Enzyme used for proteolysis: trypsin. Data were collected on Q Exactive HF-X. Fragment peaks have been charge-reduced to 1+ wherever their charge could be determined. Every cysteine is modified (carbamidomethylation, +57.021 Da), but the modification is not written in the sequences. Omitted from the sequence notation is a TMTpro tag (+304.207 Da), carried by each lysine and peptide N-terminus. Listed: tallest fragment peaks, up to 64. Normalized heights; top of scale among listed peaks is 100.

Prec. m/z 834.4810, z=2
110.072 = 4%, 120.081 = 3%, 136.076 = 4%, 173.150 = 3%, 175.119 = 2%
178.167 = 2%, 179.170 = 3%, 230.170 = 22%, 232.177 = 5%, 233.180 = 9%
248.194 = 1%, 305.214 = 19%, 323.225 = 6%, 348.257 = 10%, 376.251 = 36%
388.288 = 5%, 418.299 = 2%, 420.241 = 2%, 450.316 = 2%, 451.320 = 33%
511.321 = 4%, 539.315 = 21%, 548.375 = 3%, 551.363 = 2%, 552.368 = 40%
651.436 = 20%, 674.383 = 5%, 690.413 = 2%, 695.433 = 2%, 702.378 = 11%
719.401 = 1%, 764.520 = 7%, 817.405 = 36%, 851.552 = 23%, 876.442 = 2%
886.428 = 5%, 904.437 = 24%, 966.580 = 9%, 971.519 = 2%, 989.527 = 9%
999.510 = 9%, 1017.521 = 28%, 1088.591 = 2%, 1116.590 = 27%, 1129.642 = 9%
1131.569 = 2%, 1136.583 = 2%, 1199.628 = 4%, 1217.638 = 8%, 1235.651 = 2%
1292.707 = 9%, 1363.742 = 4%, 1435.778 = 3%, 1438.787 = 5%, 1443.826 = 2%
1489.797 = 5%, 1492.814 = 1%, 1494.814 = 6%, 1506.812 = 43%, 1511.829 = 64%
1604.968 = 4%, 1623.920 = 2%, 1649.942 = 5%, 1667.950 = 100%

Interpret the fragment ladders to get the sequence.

Precursor: m/z 834.4810; charge: 2+; neutral mass: 1666.947 Da.

In the y series, reading runs from the C-terminus and begins at water plus a proton (19.018):
y1 451.320: +432.302 = K(+304.21)
y2 552.368: +101.048 = T
y3 651.436: +99.068 = V
y4 764.520: +113.084 = L/I
y5 851.552: +87.032 = S
y6 966.580: +115.028 = D
y7 1129.642: +163.062 = Y
y8 1292.707: +163.065 = Y
Gap from the last y ion to MH+: 375.25 = A with the terminal +304.21

b series from the N-terminal end, starting value H+ (1.007):
b1 376.251: +375.244 = A with the terminal +304.21
b2 539.315: +163.064 = Y
b3 702.378: +163.063 = Y
b4 817.405: +115.027 = D
b5 904.437: +87.032 = S
b6 1017.521: +113.084 = L/I
b7 1116.590: +99.069 = V
b8 1217.638: +101.048 = T
From the last b ion to the whole peptide (MH+ - H2O): 432.31 = K(+304.21)

For the matched peptide, AYYDSLVTK, the calculated mass is 1666.943 Da. The ladders do not distinguish L from I.

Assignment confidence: 99%
Annotated peaks: 136.076: Imm-Y | 305.214: cleaved tag | 348.257: a_1 | 376.251: b_1 | 451.320: y_1 | 511.321: a_2 | 539.315: b_2 | 552.368: y_2 | 651.436: y_3 | 674.383: a_3 | 702.378: b_3 | 764.520: y_4 | 817.405: b_4 | 851.552: y_5 | 876.442: a_5 | 886.428: b_5-H2O | 904.437: b_5 | 966.580: y_6 | 989.527: a_6 | 999.510: b_6-H2O | 1017.521: b_6 | 1088.591: a_7 | 1116.590: b_7 | 1129.642: y_7 | 1199.628: b_8-H2O | 1217.638: b_8 | 1292.707: y_8 | 1667.950: precursor